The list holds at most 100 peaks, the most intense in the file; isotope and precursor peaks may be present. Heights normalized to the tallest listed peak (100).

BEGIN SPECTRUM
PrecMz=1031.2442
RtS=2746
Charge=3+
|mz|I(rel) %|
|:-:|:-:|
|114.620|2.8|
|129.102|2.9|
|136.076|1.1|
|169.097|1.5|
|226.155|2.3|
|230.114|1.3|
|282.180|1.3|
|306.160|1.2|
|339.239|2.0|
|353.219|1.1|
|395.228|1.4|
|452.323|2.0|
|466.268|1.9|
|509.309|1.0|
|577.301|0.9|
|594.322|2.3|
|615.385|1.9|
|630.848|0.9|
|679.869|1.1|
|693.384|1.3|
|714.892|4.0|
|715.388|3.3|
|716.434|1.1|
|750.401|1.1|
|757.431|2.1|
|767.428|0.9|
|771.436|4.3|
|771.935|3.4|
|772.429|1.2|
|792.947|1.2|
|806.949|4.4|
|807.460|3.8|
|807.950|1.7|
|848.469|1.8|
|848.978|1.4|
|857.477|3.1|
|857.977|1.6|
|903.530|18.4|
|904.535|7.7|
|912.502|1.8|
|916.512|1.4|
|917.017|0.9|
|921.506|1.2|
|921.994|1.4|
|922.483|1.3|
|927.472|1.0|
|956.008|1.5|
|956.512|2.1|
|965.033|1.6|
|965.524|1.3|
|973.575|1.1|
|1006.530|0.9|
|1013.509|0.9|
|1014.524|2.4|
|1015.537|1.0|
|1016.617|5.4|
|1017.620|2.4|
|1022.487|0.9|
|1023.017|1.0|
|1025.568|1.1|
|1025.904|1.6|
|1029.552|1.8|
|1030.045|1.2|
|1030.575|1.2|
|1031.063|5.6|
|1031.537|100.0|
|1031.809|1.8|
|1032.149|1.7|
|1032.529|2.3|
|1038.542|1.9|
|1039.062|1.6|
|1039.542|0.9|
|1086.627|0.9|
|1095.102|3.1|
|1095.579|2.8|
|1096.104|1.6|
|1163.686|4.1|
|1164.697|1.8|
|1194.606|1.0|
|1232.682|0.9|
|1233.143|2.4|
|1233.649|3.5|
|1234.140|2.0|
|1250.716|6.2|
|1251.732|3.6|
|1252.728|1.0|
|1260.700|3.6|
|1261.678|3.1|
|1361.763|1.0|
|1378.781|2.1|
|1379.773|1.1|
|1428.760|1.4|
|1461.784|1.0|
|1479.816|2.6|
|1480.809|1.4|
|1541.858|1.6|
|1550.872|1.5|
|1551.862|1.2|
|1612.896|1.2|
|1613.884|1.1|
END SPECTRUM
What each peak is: 129.102 = y1-H2O+, 136.076 = immonium Y, 169.097 = internal AP, 226.155 = b2+, 230.114 = internal TQ, 282.180 = internal PAL, 339.239 = b3+, 353.219 = internal APAL, 395.228 = y3+, 452.323 = b4+, 466.268 = y4+, 509.309 = internal PIVQA, 577.301 = y5-NH3+, 594.322 = y5+, 615.385 = b5+, 630.848 = b11++, 693.384 = y6+, 714.892 = b13++, 715.388 = b13++ isotope, 716.434 = b6+, 767.428 = y14-NH3++, 771.436 = b14++, 771.935 = b14++ isotope, 806.949 = b15++, 848.469 = b16-H2O++, 848.978 = b16-H2O++ isotope, 857.477 = b16++, 857.977 = b16++ isotope, 903.530 = y8+, 904.535 = y8+ isotope, 912.502 = b17-H2O++, 916.512 = y17++, 917.017 = y17++ isotope, 921.506 = b17++, 956.008 = b18-H2O++, 956.512 = b18-NH3++, 965.033 = b18++, 1016.617 = y9+, 1017.620 = y9+ isotope, 1025.568 = precursor-NH3+++, 1025.904 = precursor-NH3+++ isotope, 1029.552 = b19-H2O++, 1038.542 = b19++, 1095.102 = b20++, 1163.686 = y10+, 1164.697 = y10+ isotope, 1232.682 = a11+, 1250.716 = y11+, 1260.700 = b11+, 1361.763 = y12-NH3+, 1378.781 = y12+, 1379.773 = y12+ isotope, 1428.760 = b13+, 1479.816 = y13+, 1480.809 = y13+ isotope, 1541.858 = b14+, 1550.872 = y14+, 1612.896 = b15+
Candidate: PKIIYTKTDEAPALATQSFLPIVQAFTK (very strong)
PTMs: none
Calculated mass: 3090.7005 Da
Precursor mass error: +3.3 ppm
Cleavages seen: 18 of 27
Source protein: Isocitrate dehydrogenase [NADP] (Celly_0015, F0RFA8)
Position in protein: 2-29
Residues whose order the peaks leave open: P1-K2, K7-A11, P12-A13, P21-I22, F26-K28

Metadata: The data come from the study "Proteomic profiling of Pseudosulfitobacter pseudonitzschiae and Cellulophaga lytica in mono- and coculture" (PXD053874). Species listed for the study: Cellulophaga lytica and Pseudosulfitobacter pseudonitzschiae. Conditions of this sample: material: cells from agar colonies; medium: RMAR agar (1.2% agar). The protein sample was treated with trypsin for digestion. Instrument used: Orbitrap Exploris 480. Fragmentation used: HCD.